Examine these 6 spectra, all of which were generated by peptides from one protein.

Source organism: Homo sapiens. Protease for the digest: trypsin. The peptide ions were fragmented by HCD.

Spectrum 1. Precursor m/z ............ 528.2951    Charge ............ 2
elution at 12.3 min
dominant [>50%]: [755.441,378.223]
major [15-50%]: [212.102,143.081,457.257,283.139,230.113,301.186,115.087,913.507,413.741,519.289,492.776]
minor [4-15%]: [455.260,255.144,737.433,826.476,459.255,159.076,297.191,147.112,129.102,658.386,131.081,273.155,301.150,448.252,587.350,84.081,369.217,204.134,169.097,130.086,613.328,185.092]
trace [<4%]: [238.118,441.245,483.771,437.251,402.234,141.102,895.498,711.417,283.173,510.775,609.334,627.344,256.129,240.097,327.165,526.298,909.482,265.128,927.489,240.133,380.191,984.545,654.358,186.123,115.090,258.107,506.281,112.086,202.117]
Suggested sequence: AASAPAKGTPGK - very high
Fragment ions: y1 (147.112), y2 (204.134), y3 (301.186), y4 (402.234), y5 (459.255), y6 (587.350), y7 (658.386), y8 (755.441), y8²⁺ (378.223), y9 (826.476), y9²⁺ (413.741), y10 (913.507), y10²⁺ (457.257), y11 (984.545), y11²⁺ (492.776), b2 (143.081), b3 (230.113), b4 (301.150), b8 (654.358), b11 (909.482), y1-H2O (129.102), y1-NH3 (130.086), y2-H2O (186.123), y3-H2O (283.173), y5-H2O (441.245), y8-H2O (737.433), y8-H2O²⁺ (369.217), y10-H2O (895.498), y10-H2O²⁺ (448.252), y11-H2O²⁺ (483.771), b3-H2O (212.102), b4-H2O (283.139), b5-H2O (380.191), a2 (115.087), a3 (202.117), a4 (273.155), precursor-H2O²⁺ (519.289), int AS-CO (131.081), int AP-CO (141.102), int AS (159.076), int AP (169.097), int SAP-H2O (238.118), int APA (240.133), int SAP (256.129), int PAK (297.191), int ASAP (327.165), int PAKGT (455.260), imm. K-NH3 (84.081)

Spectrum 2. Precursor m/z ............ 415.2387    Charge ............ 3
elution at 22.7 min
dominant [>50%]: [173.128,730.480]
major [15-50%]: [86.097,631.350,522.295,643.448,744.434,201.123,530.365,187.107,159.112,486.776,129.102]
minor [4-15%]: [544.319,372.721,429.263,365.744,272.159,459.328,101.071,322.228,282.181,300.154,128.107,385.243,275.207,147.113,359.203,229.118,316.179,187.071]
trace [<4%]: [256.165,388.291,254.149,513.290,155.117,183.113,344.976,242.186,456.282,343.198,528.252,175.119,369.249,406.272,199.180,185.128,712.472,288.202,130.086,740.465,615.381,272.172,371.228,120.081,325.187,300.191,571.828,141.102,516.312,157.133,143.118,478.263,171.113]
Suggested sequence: TVAN(deam)LLSGKSPR - very high
Fragment ions: y1 (175.119), y2 (272.172), y3 (359.203), y5 (544.319), y6 (631.350), y6²⁺ (316.179), y7 (744.434), y7²⁺ (372.721), y8²⁺ (429.263), y10²⁺ (522.295), y11²⁺ (571.828), b2 (201.123), b3 (272.159), y10-H2O²⁺ (513.290), b2-H2O (183.113), b3-H2O (254.149), a2 (173.128), int VA-CO (143.118), int VA (171.113), int AN(deam) (187.071), int N(deam)L (229.118), int AN(deam)L (300.154), int LLSG (371.228), imm. L/I (86.097)

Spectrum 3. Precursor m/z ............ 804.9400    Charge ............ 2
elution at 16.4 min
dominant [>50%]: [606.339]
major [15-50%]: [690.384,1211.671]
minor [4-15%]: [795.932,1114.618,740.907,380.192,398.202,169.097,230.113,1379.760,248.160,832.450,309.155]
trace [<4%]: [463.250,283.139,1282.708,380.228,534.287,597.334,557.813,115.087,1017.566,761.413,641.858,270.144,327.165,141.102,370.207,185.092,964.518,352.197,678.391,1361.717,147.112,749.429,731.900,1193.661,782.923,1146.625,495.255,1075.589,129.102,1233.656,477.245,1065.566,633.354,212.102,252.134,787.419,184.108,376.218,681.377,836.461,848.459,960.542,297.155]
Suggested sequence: GATPAPPGKAGAVASQTK - very high
Fragment ions: y1 (147.112), y2 (248.160), y3 (376.218), y4 (463.250), y5 (534.287), y6 (633.354), y8 (761.413), y9 (832.450), y10 (960.542), y11 (1017.566), y12 (1114.618), y12²⁺ (557.813), y13 (1211.671), y13²⁺ (606.339), y14 (1282.708), y14²⁺ (641.858), y15 (1379.760), y15²⁺ (690.384), y16²⁺ (740.907), b3 (230.113), b4 (327.165), b5 (398.202), b6 (495.255), b10 (848.459), b13 (1075.589), b14 (1146.625), b15 (1233.656), b16 (1361.717), y1-H2O (129.102), y13-H2O (1193.661), y13-H2O²⁺ (597.334), y15-H2O²⁺ (681.377), b3-H2O (212.102), b4-H2O (309.155), b5-H2O (380.192), b6-H2O (477.245), a5 (370.207), precursor-H2O²⁺ (795.932), int PA-CO (141.102), int PA (169.097), int PPG (252.134), int ATP (270.144), int PPGK (380.228)

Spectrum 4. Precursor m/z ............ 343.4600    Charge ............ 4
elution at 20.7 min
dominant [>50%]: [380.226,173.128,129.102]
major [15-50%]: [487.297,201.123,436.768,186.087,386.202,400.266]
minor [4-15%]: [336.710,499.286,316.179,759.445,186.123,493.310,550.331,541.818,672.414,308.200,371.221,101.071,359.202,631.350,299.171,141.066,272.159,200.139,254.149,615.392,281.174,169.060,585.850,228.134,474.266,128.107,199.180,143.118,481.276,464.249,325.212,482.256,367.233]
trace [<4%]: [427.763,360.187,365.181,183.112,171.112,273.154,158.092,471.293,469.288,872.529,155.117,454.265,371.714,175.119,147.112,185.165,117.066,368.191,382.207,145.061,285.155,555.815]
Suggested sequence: TVANLLSGKSPRK - very high
Fragment ions: y1 (147.112), y3 (400.266), y4 (487.297), y5 (615.392), y5²⁺ (308.200), y6 (672.414), y6²⁺ (336.710), y7 (759.445), y7²⁺ (380.226), y8 (872.529), y8²⁺ (436.768), y9²⁺ (493.310), y10²⁺ (550.331), y11²⁺ (585.850), b2 (201.123), b3 (272.159), b4 (386.202), b5 (499.286), y1-H2O (129.102), y4-H2O (469.288), y7-H2O²⁺ (371.221), y7-NH3²⁺ (371.714), y8-H2O²⁺ (427.763), y10-NH3²⁺ (541.818), b2-H2O (183.112), b3-H2O (254.149), b4-H2O (368.191), b5-H2O (481.276), b5-NH3 (482.256), a2 (173.128), a5 (471.293), int SG-CO (117.066), int VA-CO (143.118), int SG (145.061), int AN-CO (158.092), int VA (171.112), int AN (186.087), int GK (186.123), int NL-CO (200.139), int NL (228.134), int SGK (273.154), int VAN (285.155), int ANL (299.171), int SGKS (360.187)

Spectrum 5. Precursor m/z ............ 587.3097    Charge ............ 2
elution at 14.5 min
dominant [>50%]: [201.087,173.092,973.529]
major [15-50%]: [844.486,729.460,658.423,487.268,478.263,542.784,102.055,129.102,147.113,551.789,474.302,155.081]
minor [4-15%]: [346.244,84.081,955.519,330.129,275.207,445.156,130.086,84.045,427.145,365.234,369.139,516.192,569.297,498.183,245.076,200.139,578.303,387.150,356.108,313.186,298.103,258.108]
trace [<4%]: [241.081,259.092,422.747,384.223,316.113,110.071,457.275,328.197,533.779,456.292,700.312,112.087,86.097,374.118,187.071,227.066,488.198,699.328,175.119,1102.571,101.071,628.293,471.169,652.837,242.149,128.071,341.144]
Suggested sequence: AEEDAALQAKK - very high
Fragment ions: y1 (147.113), y2 (275.207), y3 (346.244), y4 (474.302), y6 (658.423), y7 (729.460), y7²⁺ (365.234), y8 (844.486), y8²⁺ (422.747), y9 (973.529), y9²⁺ (487.268), y10 (1102.571), y10²⁺ (551.789), b2 (201.087), b3 (330.129), b4 (445.156), b5 (516.192), b7 (700.312), y1-H2O (129.102), y1-NH3 (130.086), y4-H2O (456.292), y4-NH3 (457.275), y9-H2O (955.519), y9-H2O²⁺ (478.263), y10-H2O²⁺ (542.784), b4-H2O (427.145), b5-H2O (498.183), a2 (173.092), a5 (488.198), precursor-H2O²⁺ (578.303), int DA (187.071), int AK (200.139), int ED-H2O (227.066), int EE-H2O (241.081), int LQ (242.149), int ED (245.076), int DAA (258.108), int EE (259.092), int EDA-H2O (298.103), int ALQ (313.186), int EDA (316.113), int QAK (328.197), int EED-H2O (356.108), int EED (374.118), int AALQ (384.223), int EDAA (387.150), imm. E-H2O (84.045), imm. K-NH3 (84.081), imm. L/I (86.097), imm. Q (101.071), imm. E (102.055)

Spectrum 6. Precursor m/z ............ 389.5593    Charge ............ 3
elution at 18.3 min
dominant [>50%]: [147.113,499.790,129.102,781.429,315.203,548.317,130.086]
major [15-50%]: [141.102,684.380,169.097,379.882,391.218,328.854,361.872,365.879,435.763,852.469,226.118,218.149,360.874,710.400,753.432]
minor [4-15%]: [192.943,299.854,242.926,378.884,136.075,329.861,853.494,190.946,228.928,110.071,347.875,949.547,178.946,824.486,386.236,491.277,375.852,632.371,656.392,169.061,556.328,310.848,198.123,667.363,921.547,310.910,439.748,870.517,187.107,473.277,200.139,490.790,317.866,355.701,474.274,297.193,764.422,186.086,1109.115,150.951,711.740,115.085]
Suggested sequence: APQVRAASAPAK - very high
Fragment ions: y1 (147.113), y2 (218.149), y3 (315.203), y4 (386.236), y5 (473.277), y9 (870.517), y9²⁺ (435.763), y10²⁺ (499.790), y11²⁺ (548.317), y11³⁺ (365.879), b2 (169.097), b8 (781.429), b8²⁺ (391.218), b9 (852.469), y1-H2O (129.102), y1-NH3 (130.086), y2-H2O (200.139), y3-H2O (297.193), y8-H2O (753.432), y9-NH3 (853.494), y10-H2O²⁺ (490.790), y10-NH3²⁺ (491.277), a2 (141.102), int PQ-CO (198.123), int PQ (226.118)

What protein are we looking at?
Treacle protein (TCOF1, Q13428).

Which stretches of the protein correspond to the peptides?
AEEDAALQAKK (65-75), TVANLLSGKSPR (147-158), TVANLLSGKSPRK (147-159), AASAPAKGTPGK (302-313), GATPAPPGKAGAVASQTK (314-331), APQVRAASAPAK (433-444).

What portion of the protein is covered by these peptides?
That is 66 of 1488 residues, so 4%.